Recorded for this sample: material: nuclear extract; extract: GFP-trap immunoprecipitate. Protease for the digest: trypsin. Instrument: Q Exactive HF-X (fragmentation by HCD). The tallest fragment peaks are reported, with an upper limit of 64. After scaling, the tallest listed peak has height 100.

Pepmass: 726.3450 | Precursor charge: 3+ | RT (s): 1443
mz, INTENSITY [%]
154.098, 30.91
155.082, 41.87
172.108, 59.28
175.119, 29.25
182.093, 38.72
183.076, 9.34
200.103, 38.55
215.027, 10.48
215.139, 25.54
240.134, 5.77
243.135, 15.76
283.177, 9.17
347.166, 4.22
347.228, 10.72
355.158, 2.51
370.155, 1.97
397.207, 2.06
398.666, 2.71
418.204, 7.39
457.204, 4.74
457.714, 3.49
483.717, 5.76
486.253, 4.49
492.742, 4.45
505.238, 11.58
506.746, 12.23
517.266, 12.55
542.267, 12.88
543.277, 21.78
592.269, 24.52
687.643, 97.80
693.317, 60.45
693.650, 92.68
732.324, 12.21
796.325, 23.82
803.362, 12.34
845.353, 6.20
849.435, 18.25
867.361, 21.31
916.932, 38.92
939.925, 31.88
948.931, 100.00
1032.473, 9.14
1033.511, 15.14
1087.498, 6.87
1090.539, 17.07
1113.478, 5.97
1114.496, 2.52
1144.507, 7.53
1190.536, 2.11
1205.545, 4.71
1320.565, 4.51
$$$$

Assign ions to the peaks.
215.14 [a2], 243.14 [b2], 347.23 [y3], 486.25 [b4], 517.27 [y10^2], 693.32 [b13^2], 849.44 [y8], 1032.47 [y19^2], 1033.51 [y10], 1087.50 [b9], 1090.54 [y11], 1144.51 [b10], 1205.55 [y12], 1320.57 [y13]

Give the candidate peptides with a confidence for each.
IEKDEKNDDGPSGQTSESLK
Confidence: high

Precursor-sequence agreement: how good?
The calculated m/z comes out at 726.3450, for an error of 0.0 ppm.

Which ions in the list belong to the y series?
y3, y8, y10, y11, y12, y13 and y19.